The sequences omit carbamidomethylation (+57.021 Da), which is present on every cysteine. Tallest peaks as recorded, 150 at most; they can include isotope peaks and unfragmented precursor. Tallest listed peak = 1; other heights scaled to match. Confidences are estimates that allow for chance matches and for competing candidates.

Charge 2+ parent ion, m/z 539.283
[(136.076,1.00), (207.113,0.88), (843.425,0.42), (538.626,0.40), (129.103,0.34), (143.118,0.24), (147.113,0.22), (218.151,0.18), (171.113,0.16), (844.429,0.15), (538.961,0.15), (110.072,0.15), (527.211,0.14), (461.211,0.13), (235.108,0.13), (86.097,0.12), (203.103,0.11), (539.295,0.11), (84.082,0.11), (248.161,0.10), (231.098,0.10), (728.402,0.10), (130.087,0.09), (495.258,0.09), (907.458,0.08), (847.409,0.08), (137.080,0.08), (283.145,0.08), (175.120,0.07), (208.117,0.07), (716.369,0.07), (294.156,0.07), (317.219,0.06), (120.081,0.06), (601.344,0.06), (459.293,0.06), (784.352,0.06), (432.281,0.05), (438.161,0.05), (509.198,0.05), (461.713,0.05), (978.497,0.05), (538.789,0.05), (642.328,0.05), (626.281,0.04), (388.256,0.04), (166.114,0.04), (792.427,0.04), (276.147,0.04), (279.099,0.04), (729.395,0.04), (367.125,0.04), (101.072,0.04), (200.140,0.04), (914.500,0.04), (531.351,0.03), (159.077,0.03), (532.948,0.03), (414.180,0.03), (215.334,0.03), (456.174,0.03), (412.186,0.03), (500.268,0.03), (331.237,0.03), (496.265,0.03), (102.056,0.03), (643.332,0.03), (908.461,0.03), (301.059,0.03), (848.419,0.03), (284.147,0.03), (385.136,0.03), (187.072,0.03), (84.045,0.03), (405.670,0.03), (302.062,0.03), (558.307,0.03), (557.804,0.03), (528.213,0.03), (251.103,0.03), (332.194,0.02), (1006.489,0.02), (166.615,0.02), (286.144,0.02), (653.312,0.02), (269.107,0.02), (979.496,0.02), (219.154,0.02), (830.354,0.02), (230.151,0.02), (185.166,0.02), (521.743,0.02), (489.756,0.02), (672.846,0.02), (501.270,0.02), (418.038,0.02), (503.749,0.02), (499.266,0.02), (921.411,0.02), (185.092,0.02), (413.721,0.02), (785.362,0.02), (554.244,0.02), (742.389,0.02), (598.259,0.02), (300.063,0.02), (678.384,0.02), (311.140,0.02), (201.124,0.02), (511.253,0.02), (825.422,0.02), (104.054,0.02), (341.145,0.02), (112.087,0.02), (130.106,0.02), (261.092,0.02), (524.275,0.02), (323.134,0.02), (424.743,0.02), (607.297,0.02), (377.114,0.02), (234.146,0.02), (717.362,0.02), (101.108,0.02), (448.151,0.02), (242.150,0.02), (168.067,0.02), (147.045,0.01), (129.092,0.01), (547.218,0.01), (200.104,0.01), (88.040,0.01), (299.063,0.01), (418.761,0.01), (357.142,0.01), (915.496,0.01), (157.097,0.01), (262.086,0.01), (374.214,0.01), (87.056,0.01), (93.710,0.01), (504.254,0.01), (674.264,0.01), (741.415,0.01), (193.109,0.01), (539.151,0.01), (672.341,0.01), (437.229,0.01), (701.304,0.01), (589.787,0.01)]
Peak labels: 84.082 (K-NH3 immonium), 86.097 (L/I immonium), 87.056 (N immonium), 88.040 (D immonium), 101.108 (K immonium), 104.054 (M immonium), 129.103 (y1-H2O), 130.087 (y1-NH3), 130.106 (y1-H2O M+1), 143.118 (a2), 147.113 (y1), 171.113 (b2), 200.140 (y2-H2O), 201.124 (y2-NH3), 218.151 (y2), 219.154 (y2 M+1), 286.144 (b3), 331.237 (y3), 432.281 (y4), 489.756 (y9^2), 531.351 (y5), 547.218 (b5), 678.384 (y6), 792.427 (y7), 907.458 (y8), 908.461 (y8 M+1), 914.500 (y9-CH4SO), 915.496 (y9-CH4SO M+1), 978.497 (y9), 979.496 (y9 M+1)
Candidate peptides:
1. VADNM[Oxidation]VTLAK: 0.99
Modifications: oxidation on M5; Formula: C45H80N12O16S; Matched intensity: 23%; Bond coverage: 9 of 9; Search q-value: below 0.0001; Source protein: Large ribosomal subunit protein bL17c (Esi_0008_0078, D7G6X7); Protein's organism: Ectocarpus siliculosus; Neutral mass: 1076.551 Da; Order not shown by the fragments: none

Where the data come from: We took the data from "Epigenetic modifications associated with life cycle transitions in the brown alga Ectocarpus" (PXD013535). This one is from Ectocarpus siliculosus. The sample: strain: Ec32; material: histones from isolated nuclei; extract: acid-extracted histones, SDS-PAGE gel band, protease digest. Proteins were cut into peptides with trypsin. Instrument = Q Exactive HF-X; fragmentation = HCD.